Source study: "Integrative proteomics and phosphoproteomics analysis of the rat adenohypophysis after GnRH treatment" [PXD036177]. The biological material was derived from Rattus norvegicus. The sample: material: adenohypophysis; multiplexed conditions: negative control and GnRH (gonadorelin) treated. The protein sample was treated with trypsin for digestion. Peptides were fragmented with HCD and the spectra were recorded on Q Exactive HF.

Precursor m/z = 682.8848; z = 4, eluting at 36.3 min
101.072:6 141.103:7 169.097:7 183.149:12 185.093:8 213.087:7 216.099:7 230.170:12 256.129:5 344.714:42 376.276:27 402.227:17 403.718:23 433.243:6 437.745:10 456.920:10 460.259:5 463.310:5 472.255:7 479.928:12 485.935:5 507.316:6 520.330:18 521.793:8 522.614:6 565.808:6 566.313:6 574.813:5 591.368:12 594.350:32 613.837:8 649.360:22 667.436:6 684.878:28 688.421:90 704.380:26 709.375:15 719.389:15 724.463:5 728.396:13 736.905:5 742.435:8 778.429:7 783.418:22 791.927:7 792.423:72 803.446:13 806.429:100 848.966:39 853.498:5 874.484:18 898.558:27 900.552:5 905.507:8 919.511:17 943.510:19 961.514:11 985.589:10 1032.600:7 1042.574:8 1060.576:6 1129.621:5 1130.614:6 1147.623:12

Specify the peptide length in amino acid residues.
The peptide has 19 residues.

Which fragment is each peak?
376.276 [y1], 507.316 [y2], 594.350 [y3], 709.375 [y4], 806.429 [y5], 403.718 [y5++], 919.511 [y6], 460.259 [y6++], 1032.600 [y7], 521.793 [b5++], 613.837 [b7++], 649.360 [b8++], 433.243 [b8+++], 684.878 [b9++], 456.920 [b9+++], 728.396 [b10++], 485.935 [b10+++], 792.423 [b11++], 848.966 [b12++], 566.313 [b12+++], 905.507 [b13++], 719.389 [b10-H2O++], 783.418 [b11-H2O++], 185.093 [internal SP], 213.087 [internal PD], 216.099 [internal SQ], 256.129 [internal ASP], 101.072 [imm(Q)], 230.170 [tag ion]

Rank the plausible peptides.
[TMT6plex]-K[TMT6plex]HC[Carbamidomethyl]ASPSAASQLILPDSMK[TMT6plex] (confidence 99%)

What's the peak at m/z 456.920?
The peak at m/z 456.920 is the ion b9+++, which here means the first 9 residues (KHCASPSAA), charge 3+.

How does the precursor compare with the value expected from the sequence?
Calculation gives m/z 682.8828, hence an error of +3.0 ppm.